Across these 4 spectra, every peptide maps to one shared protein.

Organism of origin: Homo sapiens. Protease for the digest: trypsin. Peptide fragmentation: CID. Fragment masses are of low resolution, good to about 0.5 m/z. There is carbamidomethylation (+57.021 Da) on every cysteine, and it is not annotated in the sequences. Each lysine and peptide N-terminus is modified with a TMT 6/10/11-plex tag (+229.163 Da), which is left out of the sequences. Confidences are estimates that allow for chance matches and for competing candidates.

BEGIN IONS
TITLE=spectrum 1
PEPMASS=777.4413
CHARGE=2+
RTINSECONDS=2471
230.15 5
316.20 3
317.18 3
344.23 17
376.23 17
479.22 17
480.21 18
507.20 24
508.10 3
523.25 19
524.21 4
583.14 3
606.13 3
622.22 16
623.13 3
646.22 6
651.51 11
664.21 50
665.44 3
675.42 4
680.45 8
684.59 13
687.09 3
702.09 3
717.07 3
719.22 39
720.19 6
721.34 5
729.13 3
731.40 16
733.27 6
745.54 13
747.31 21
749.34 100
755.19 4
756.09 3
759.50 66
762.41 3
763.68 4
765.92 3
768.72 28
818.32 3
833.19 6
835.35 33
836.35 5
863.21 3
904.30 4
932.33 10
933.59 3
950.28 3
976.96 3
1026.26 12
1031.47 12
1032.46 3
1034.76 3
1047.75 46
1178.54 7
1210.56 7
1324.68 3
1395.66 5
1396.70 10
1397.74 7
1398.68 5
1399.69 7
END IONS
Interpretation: NYPDNVVFK - confident
Ion assignments: 316.20 (a1); 344.23 (b1); 376.23 (y1); 479.22 (a2); 507.20 (b2); 508.10 (b2+i); 523.25 (y2); 622.22 (y3); 623.13 (y3+i); 719.22 (b4); 720.19 (b4+i); 818.32 (y5-17); 833.19 (b5); 835.35 (y5); 836.35 (y5+i); 932.33 (b6); 1031.47 (b7); 1032.46 (b7+i); 1047.75 (y7); 1178.54 (b8); 1210.56 (y8)

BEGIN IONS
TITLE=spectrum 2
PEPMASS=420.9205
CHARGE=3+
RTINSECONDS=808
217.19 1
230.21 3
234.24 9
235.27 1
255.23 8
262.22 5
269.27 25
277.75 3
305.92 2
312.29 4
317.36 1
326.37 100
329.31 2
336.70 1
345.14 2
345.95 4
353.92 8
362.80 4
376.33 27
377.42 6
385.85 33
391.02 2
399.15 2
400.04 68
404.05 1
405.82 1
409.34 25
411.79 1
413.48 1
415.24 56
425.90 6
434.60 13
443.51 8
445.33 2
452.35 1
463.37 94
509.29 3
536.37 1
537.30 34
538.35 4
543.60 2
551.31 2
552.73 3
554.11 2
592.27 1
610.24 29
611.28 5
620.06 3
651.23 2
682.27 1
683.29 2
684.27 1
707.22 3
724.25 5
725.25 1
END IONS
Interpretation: VAHNFSK - confident
Ion assignments: 269.27 (b3(2+)); 326.37 (b4(2+)); 353.92 (y4-18(2+)); 362.80 (y4(2+)); 376.33 (y1); 377.42 (y1+i); 400.04 (b5(2+) or b2); 415.24 (parent-18(3+)); 434.60 (b6-18(2+) or b6-17(2+)); 463.37 (y2); 509.29 (a3); 537.30 (b3); 538.35 (b3+i); 610.24 (y3); 611.28 (y3+i); 651.23 (b4); 724.25 (y4); 725.25 (y4+i)

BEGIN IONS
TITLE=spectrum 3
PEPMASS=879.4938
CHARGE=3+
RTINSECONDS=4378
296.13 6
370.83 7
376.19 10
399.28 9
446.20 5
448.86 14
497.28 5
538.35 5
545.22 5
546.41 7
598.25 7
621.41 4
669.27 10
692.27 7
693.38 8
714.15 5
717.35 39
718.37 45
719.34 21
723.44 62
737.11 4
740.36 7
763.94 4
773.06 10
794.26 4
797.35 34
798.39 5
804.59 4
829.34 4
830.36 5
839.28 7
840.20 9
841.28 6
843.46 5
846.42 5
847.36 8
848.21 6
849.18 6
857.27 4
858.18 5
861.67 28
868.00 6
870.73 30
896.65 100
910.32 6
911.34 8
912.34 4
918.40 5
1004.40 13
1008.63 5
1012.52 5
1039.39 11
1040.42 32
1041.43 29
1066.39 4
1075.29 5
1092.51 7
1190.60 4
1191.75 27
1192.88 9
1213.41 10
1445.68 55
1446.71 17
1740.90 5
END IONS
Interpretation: AIAIAAGVPVVPGTDAPITSLHEAH - confident
Ion assignments: 399.28 (b7(2+)); 448.86 (b8(2+)); 538.35 (y10(2+)); 598.25 (b4); 669.27 (b5); 693.38 (y6); 718.37 (y22(3+)); 723.44 (y14(2+)); 740.36 (b6); 763.94 (y15-18(2+)); 773.06 (y15(2+)); 794.26 (y7); 797.35 (b7); 798.39 (b7+i); 870.73 (y17(2+)); 896.65 (b8); 1004.40 (y9); 1075.29 (y10); 1092.51 (b10); 1190.60 (y11); 1191.75 (b11); 1192.88 (b11+i); 1445.68 (y14); 1740.90 (y17)

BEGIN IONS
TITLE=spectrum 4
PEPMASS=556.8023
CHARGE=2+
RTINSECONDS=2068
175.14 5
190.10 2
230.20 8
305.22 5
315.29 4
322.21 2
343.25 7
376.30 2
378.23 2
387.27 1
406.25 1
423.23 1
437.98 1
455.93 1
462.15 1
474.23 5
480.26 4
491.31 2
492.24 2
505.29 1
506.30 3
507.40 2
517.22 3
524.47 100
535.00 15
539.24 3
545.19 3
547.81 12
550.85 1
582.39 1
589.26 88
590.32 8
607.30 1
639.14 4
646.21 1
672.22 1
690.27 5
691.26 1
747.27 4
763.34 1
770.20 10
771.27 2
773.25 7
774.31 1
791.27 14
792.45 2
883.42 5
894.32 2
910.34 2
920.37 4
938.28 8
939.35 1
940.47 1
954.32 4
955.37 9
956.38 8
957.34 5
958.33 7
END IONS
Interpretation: LMDTTFR - confident
Ion assignments: 175.14 (y1); 305.22 (y2-17); 315.29 (a1); 322.21 (y2); 343.25 (b1); 474.23 (b2); 506.30 (y4-18); 524.47 (y4); 547.81 (parent-18(2+)); 589.26 (b3); 590.32 (b3+i); 639.14 (y5); 690.27 (b4); 691.26 (b4+i); 770.20 (y6); 771.27 (y6+i); 773.25 (b5-18); 774.31 (b5-18+i); 791.27 (b5); 792.45 (b5+i); 910.34 (a6); 920.37 (b6-18); 938.28 (b6); 939.35 (b6+i)

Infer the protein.
Pyruvate carboxylase, mitochondrial (PC, P11498).

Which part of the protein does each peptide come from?
AIAIAAGVPVVPGTDAPITSLHEAH (157-181), LMDTTFR (565-571), VAHNFSK (594-600), NYPDNVVFK (653-661).

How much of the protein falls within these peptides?
covered=48; length=1178 residues; coverage=4%